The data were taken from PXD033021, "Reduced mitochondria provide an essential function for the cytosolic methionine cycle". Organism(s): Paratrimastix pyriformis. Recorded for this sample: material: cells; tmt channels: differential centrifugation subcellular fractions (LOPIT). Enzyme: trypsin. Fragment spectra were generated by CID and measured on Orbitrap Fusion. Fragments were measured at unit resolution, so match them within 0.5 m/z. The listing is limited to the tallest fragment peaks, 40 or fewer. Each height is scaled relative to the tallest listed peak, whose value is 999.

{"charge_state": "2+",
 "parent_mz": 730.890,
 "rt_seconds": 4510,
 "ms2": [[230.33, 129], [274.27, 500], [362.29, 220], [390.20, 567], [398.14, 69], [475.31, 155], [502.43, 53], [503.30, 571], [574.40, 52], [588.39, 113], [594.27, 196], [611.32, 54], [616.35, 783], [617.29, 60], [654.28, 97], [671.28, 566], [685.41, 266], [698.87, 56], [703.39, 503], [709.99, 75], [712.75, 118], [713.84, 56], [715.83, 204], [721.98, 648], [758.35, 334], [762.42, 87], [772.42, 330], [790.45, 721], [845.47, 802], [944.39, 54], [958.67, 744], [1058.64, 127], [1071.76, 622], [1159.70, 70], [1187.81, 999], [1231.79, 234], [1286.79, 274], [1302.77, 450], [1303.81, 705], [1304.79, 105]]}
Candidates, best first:
- (+229.16)-C(+57.02)LLSSPGNEVR 99%
Formula: C58[13C]4H106N17[15N]O20S
Share of listed intensity explained: 80%
Backbone bonds with an ion: 10 of 10
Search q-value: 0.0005
Protein match: Membrane carrier 4 (PAPYR_9238, M4QWA2)
Protein positions: 190-200
Organism: Paratrimastix pyriformis
Measured neutral mass: 1459.765 Da
Peptide ends: one end was not made by the enzyme
Annotation: b9 1187.81 | y8 845.47 | b3 616.35 | y9 958.67 | b5 790.45 | precursor-H2O 2+ 721.98 | y10 1071.76 | b2 503.30 | b1 390.20 | y6 671.28 | b4 703.39 | y2 274.27 | y7 758.35 | b5-H2O 772.42 | b10 1286.79 | b4-H2O 685.41 | a1 362.29 | a2 475.31 | b8 1058.64 | a3 588.39 | y6-NH3 654.28 | a5 762.42 | a9 1159.70 | b3 isotope 617.29 | b7 944.39 | y5 574.40